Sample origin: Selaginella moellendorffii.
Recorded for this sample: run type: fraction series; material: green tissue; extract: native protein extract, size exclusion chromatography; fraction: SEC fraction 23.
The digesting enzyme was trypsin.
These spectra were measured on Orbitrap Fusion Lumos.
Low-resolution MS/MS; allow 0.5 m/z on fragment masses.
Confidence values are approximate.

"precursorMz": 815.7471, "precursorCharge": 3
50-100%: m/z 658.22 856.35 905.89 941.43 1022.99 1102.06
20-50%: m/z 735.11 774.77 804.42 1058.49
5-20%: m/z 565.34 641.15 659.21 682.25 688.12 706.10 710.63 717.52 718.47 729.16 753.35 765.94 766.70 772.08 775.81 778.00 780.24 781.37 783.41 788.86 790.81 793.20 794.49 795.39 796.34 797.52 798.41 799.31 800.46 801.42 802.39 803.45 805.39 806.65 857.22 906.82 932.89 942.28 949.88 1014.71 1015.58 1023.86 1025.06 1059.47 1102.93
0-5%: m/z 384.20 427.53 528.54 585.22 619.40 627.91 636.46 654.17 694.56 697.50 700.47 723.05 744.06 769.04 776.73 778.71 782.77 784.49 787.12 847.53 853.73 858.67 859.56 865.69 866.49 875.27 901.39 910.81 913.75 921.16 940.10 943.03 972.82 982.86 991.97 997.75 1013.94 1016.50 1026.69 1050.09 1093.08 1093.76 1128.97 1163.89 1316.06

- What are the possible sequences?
  NESAYAVYQNHLSDRPVNVLR [very high, 99%]

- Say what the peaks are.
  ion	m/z
y14++	856.35
y19++	1102.06
y16++	941.43
y17++	1022.99
y15++	905.89
y19+++ or b7+	735.11
y18++	1058.49
y13++	774.77
y12++	710.63
y20+++	778.00
y20-H2O+++ or y20-NH3+++	772.08
y6+	697.50

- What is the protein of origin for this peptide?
  glutamate synthase (ferredoxin) (SELMODRAFT_155359, D8SHF8), residues 801 to 821 (not unique: other genes encoding it, 1).

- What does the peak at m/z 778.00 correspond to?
  m/z: 778.00 | Ion: y20+++ | Description: the last 20 residues (ESAYAVYQNHLSDRPVNVLR), charge 3+

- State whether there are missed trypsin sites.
  No missed sites.

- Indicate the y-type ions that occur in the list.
  y6, y12, y13, y14, y15, y16, y17, y18, y19 and y20.